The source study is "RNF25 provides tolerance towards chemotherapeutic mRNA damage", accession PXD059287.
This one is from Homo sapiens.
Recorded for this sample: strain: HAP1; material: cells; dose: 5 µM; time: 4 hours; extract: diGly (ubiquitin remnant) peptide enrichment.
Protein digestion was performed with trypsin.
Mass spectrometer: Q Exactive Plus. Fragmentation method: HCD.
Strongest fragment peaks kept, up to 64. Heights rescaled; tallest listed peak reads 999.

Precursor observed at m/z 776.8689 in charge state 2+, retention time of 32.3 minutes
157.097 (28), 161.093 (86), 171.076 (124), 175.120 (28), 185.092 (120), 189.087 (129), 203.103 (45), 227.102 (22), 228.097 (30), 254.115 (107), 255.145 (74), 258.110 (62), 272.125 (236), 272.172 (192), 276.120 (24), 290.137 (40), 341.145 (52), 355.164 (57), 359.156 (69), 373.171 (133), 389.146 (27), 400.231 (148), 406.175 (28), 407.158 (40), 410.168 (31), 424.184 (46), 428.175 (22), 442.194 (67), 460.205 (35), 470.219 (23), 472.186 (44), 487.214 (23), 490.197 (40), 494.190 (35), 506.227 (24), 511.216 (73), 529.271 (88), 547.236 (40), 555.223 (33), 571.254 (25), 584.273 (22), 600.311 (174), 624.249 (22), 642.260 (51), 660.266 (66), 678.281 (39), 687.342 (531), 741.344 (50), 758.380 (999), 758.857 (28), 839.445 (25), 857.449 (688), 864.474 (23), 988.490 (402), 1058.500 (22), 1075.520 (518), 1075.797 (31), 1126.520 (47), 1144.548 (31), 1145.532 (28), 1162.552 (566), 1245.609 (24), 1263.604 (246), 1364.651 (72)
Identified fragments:
758.380: y(7)
857.449: y(8)
1162.552: y(11)
687.342: y(6)
1075.520: y(10)
988.490: y(9)
1263.604: y(12)
272.125: b(3)-18
272.172: y(2)
600.311: y(5)
400.231: y(3)
373.171: b(4)-18
189.087: b(2)
171.076: b(2)-18
185.092: internal TT-18
529.271: y(4)
161.093: a(2)
255.145: y(2)-17
1364.651: y(13)
359.156: internal ASAE
258.110: internal EQ
355.164: internal EQP
203.103: internal TT
547.236: b(6)-18
290.137: b(3)
407.158: internal TSSM
678.281: b(7)-18
460.205: b(5)-18
1144.548: y(11)-18
175.120: y(1)
1145.532: y(11)-17
839.445: y(8)-18
276.120: internal TSS
1058.500: y(10)-17
Putative peptide: TSTTSSMVASAEQPR [0.99]
Chemical formula: C61H105N19O26S | Calculated monoisotopic mass: 1551.7199 Da | Precursor mass error: +2.2 ppm | Share of listed intensity explained: 84% | Bond coverage: 13 of 14 | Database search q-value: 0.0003 | Stretches of unproven order: T1-S2